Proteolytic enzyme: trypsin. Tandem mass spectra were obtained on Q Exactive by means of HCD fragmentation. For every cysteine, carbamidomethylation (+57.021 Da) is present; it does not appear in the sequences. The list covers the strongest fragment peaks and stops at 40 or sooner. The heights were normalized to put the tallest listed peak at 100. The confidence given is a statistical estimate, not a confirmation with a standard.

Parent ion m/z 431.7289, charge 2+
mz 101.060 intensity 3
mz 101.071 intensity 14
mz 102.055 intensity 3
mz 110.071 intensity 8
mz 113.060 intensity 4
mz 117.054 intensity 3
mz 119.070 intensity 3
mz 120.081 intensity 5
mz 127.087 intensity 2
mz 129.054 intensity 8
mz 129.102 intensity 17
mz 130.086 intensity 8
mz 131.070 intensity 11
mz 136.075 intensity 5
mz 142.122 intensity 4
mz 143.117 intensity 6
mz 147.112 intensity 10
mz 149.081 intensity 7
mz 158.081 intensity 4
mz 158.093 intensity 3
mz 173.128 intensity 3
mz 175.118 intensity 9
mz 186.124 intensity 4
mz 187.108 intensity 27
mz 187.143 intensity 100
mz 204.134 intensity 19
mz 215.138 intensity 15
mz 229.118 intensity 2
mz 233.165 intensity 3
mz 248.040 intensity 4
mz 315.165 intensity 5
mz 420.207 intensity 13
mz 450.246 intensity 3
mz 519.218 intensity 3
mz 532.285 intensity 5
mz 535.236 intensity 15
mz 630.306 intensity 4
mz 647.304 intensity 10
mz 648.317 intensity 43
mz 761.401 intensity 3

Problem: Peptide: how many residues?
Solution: 8 residues long.

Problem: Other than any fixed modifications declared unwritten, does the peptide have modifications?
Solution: Modifications to report: none.

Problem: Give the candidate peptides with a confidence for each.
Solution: TLLDSEGK
Match confidence: 99%

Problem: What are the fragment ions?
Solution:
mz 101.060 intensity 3 unassigned
mz 101.071 intensity 14 unassigned
mz 102.055 intensity 3 imm. E
mz 110.071 intensity 8 unassigned
mz 113.060 intensity 4 unassigned
mz 117.054 intensity 3 unassigned
mz 119.070 intensity 3 unassigned
mz 120.081 intensity 5 unassigned
mz 127.087 intensity 2 unassigned
mz 129.054 intensity 8 unassigned
mz 129.102 intensity 17 y1-H2O
mz 130.086 intensity 8 y1-NH3
mz 131.070 intensity 11 unassigned
mz 136.075 intensity 5 unassigned
mz 142.122 intensity 4 unassigned
mz 143.117 intensity 6 unassigned
mz 147.112 intensity 10 y1
mz 149.081 intensity 7 unassigned
mz 158.081 intensity 4 unassigned
mz 158.093 intensity 3 unassigned
mz 173.128 intensity 3 unassigned
mz 175.118 intensity 9 unassigned
mz 186.124 intensity 4 y2-H2O
mz 187.108 intensity 27 y2-NH3
mz 187.143 intensity 100 a2
mz 204.134 intensity 19 y2
mz 215.138 intensity 15 b2
mz 229.118 intensity 2 int LD
mz 233.165 intensity 3 unassigned
mz 248.040 intensity 4 unassigned
mz 315.165 intensity 5 y3-H2O
mz 420.207 intensity 13 y4
mz 450.246 intensity 3 unassigned
mz 519.218 intensity 3 unassigned
mz 532.285 intensity 5 unassigned
mz 535.236 intensity 15 y5
mz 630.306 intensity 4 y6-H2O
mz 647.304 intensity 10 unassigned
mz 648.317 intensity 43 y6
mz 761.401 intensity 3 y7